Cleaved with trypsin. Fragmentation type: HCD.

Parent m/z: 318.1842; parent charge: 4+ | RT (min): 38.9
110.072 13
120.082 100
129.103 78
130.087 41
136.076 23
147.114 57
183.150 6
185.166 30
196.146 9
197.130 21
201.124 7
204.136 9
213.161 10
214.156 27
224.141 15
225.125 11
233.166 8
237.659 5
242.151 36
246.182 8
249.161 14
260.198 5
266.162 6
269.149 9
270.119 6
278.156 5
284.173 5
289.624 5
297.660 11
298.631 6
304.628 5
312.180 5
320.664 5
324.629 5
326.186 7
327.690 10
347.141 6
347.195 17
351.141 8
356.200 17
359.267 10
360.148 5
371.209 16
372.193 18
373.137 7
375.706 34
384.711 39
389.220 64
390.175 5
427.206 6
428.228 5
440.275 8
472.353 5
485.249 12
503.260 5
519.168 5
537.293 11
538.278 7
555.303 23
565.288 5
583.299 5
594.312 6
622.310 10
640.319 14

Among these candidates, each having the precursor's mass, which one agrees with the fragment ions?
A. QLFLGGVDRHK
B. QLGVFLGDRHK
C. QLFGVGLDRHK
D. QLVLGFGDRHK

QLFLGGVDRHK, labeled A. Ion types: b and y; matched: 10 for A, 6 for B, 7 for C and 6 for D.

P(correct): 0.99
Peak annotations: {"y_1+": 147.114, "y_2+": 284.173, "y_3+": 440.275, "y_4+": 555.303, "y_4++": 278.156, "y_5++": 327.690, "y_6++": 356.200, "y_7++": 384.711, "b_2+": 242.151, "b_3+": 389.220, "y_1-H2O+": 129.103, "y_1-NH3+": 130.087, "y_2-H2O+": 266.162, "y_4-H2O+": 537.293, "y_4-NH3+": 538.278, "y_4-H2O++": 269.149, "y_6-H2O++": 347.195, "y_7-H2O++": 375.706, "b_2-H2O+": 224.141, "b_2-NH3+": 225.125, "b_3-H2O+": 371.209, "b_3-NH3+": 372.193, "a_2+": 214.156, "internal-GVDR": 428.228, "imm H": 110.072, "imm F": 120.082}